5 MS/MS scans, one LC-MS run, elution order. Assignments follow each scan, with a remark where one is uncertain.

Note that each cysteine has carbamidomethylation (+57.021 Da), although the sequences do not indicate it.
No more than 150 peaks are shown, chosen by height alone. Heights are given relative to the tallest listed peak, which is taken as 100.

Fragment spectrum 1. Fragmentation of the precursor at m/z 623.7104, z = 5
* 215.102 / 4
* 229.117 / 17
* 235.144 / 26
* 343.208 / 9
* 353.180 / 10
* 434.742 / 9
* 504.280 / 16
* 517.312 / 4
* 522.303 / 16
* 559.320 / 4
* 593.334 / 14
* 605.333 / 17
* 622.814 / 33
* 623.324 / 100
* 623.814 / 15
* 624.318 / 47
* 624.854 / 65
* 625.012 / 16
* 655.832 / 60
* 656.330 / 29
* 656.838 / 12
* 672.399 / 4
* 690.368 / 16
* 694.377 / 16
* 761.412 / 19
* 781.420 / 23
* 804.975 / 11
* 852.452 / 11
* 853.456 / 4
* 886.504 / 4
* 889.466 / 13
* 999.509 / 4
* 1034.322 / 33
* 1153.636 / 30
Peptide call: DVSATSMKGNYNEASVAGGVATLQASVTGAAGK as its M+2 isotope [45%] / DVSATAM[+15.9949]KGNYNEASVAGGVATLQASVTGAAGK as its M+2 isotope [10%]
Peak assignments (first sequence): 761.412 -> y9; 504.280 -> y6; 690.368 -> y8; 694.377 -> y16^2; 889.466 -> y10; 215.102 -> b2

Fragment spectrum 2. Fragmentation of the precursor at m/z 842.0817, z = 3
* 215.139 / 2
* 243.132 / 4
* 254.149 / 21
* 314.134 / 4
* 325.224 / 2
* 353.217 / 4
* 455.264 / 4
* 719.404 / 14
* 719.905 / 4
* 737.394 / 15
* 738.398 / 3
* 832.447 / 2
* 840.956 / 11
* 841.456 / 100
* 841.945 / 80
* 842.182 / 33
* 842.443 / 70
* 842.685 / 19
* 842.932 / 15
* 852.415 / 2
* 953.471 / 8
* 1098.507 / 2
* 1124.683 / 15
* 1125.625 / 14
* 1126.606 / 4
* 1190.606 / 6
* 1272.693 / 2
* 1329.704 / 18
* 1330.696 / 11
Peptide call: LEEPPFDAQAWATLTDPANPNPK as its M+2 isotope [90%]
PTMs: none
Chemical formula: C114H168N28O37
Backbone bonds with an ion: 6 of 22
Organism: Pseudomonas putida
Peak assignments: 737.394 -> y7; 953.471 -> y9; 314.134 -> int(TDP); 455.264 -> y4; 243.132 -> b2; 738.398 -> y7 M+1; 852.415 -> y8; 1098.507 -> b10; 215.139 -> a2

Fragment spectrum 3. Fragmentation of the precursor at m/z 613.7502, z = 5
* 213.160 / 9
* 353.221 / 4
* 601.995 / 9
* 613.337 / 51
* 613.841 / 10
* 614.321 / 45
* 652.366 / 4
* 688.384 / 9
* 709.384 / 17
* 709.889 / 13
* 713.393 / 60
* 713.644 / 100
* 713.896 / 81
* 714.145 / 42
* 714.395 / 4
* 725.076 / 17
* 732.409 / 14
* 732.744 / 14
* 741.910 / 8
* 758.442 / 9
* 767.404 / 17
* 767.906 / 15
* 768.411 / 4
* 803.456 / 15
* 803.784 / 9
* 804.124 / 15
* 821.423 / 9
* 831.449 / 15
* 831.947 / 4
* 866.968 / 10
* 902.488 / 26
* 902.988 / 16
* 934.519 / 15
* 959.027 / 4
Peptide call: VITNNLHVAAILAAKDDFEVLVAGGTVRR as its M+2 isotope [85%]
PTMs: none
Chemical formula: C136H228N40O40
Backbone bonds with an ion: 7 of 28
Organism: Pseudomonas putida
Peak assignments: 902.488 -> y17^2; 767.404 -> y14^2; 902.988 -> y17^2 M+1; 831.449 -> y15^2; 803.456 -> y23^3; 767.906 -> y14^2 M+1; 804.124 -> y23^3 M+2; 866.968 -> y16^2; 213.160 -> b2; 803.784 -> y23^3 M+1; 601.995 -> y17^3; 959.027 -> y18^2; 768.411 -> y14^2 M+2; 831.947 -> y15^2 M+1

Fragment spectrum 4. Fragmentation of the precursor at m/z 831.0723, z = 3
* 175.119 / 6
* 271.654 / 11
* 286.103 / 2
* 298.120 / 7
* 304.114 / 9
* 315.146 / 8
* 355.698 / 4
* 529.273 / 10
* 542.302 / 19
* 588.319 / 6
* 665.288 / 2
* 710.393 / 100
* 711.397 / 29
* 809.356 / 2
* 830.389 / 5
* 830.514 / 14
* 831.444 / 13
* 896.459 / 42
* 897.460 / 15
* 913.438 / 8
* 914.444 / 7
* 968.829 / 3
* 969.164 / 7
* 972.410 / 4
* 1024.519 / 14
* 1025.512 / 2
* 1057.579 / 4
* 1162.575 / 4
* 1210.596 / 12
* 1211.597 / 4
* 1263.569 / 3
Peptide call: LGM[+15.9949]TFDIGNWQWQGEPAPQAAR as its M+2 isotope [80%]
Peak assignments: 710.393 -> y7; 896.459 -> y9; 711.397 -> y7 M+1; 542.302 -> y5; 897.460 -> y9 M+1; 1024.519 -> y10; 1210.596 -> y11; 271.654 -> y5^2; 315.146 -> int(WQ); 175.119 -> y1; 830.389 -> precursor^3; 355.698 -> y7^2; 1211.597 -> y11 M+1

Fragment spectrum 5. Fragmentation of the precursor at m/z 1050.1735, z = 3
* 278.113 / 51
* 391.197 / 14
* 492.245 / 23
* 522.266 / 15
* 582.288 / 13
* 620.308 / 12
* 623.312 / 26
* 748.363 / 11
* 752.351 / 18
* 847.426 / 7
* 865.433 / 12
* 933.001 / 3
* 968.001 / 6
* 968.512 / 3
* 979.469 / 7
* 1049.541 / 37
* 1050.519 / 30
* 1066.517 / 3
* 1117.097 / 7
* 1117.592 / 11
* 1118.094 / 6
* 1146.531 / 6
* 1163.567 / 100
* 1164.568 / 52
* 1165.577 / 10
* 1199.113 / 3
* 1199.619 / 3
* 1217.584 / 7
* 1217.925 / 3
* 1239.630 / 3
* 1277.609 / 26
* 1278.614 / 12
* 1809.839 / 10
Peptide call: YNITPEFFVQVGAFEQNPSNLETGNGFK as its M+1 isotope [85%]
PTMs: none
Chemical formula: C144H207N35O45
Backbone bonds with an ion: 11 of 27
Organism: Pseudomonas putida
Peak assignments: 1163.567 -> y11; 1164.568 -> y11 M+1; 278.113 -> b2; 1277.609 -> y12; 623.312 -> y6; 492.245 -> b4; 752.351 -> y7; 522.266 -> y5; 391.197 -> b3; 582.288 -> y11^2; 865.433 -> y8; 620.308 -> int(PEFFV); 1278.614 -> y12 M+1; 748.363 -> int(PEFFVQ); 1809.839 -> y17; 1165.577 -> y11 M+2; 847.426 -> y8-H2O; 1146.531 -> y11-NH3; 1066.517 -> y10

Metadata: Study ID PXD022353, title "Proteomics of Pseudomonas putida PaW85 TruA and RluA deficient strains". The sample was obtained from Pseudomonas putida KT2440. Sample conditions: strain: PaW85 (KT2440 isogenic); material: whole cells; genotype: truA deletion; medium: M9 glucose + casamino acids; time: mid-log phase. The peptides result from digestion with trypsin. Data acquired on LTQ Orbitrap XL.